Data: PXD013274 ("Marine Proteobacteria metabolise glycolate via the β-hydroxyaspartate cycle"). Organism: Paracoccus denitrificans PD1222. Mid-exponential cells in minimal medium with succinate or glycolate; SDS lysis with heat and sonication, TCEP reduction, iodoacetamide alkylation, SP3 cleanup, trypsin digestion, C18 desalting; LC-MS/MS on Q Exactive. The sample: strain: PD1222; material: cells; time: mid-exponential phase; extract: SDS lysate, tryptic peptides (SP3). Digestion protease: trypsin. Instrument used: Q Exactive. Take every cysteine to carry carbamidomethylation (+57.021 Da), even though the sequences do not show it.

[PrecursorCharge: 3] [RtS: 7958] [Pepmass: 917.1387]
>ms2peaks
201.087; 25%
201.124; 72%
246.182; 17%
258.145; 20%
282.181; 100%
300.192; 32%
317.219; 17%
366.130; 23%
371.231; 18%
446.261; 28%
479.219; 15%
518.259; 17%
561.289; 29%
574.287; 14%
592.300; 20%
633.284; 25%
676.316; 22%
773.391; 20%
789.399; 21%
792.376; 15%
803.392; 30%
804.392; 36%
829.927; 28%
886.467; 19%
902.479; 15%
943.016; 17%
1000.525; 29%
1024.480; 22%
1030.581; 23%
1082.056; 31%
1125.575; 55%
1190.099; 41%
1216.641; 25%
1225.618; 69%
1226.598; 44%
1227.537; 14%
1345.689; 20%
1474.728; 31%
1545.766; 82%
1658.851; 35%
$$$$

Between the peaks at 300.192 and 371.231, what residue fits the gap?
Subtraction gives 71.039, which matches the residue mass of alanine (A) (71.037).

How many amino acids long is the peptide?
The peptide has 25 residues.

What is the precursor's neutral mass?
A neutral mass of 2748.394 Da follows from (m/z − 1.00728) × 3.

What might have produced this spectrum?
LSVAESYDLLIAEEADKLLDDEAVK
Est. probability: 0.99

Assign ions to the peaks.
201.087 [internal AE], 201.124 [b2], 246.182 [y2], 258.145 [internal SVA], 282.181 [b3-18], 300.192 [b3], 317.219 [y3], 366.130 [internal SYD], 371.231 [b4], 446.261 [y4], 561.289 [y5], 676.316 [y6], 773.391 [y14(2+)], 789.399 [y7], 829.927 [y15(2+)], 886.467 [y16(2+)], 902.479 [y8], 943.016 [y17(2+)], 1000.525 [y18(2+)], 1030.581 [y9], 1082.056 [y19(2+)], 1125.575 [y20(2+)], 1190.099 [y21(2+)], 1216.641 [y11], 1225.618 [y22(2+)], 1345.689 [y12], 1474.728 [y13], 1545.766 [y14], 1658.851 [y15]

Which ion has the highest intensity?
m/z 282.181 = b3-18; the first 3 residues (LSV), charge 1+ after loss of water.

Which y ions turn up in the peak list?
y2, y3, y4, y5, y6, y7, y8, y9, y11, y12, y13, y14, y15, y16, y17, y18, y19, y20, y21 and y22.

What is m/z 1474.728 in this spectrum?
mz=1474.728; ion=y13; description=the last 13 residues (EEADKLLDDEAVK), charge 1+